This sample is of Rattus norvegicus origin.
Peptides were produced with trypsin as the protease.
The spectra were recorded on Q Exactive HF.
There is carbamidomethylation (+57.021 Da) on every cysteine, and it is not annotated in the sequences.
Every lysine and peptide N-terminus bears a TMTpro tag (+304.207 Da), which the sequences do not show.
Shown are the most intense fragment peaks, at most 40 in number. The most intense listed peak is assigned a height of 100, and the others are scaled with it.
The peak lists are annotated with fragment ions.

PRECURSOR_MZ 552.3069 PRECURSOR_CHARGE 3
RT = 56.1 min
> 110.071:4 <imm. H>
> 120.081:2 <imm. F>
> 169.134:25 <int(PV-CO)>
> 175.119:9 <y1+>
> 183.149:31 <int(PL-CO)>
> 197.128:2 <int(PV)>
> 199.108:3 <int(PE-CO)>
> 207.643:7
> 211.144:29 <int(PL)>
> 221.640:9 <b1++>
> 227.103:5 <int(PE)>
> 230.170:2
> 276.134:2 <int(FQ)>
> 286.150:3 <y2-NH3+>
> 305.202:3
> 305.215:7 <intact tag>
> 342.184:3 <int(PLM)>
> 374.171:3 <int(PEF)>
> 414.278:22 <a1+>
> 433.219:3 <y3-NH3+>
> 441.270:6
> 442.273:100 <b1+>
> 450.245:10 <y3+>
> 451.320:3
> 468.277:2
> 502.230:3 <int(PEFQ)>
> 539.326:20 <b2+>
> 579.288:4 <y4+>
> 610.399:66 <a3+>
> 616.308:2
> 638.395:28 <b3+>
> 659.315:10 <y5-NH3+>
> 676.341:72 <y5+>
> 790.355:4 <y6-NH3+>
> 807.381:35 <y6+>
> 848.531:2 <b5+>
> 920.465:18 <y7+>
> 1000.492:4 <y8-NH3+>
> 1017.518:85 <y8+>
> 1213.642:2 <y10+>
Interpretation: HPVPLMPEFQR
Conf.: very strong, 99%
Modifications: only the fixed ones
Elemental formula: C70[13C]7H120N18[15N]2O18S
Precursor error: +0.2 ppm
Matched intensity: 96%
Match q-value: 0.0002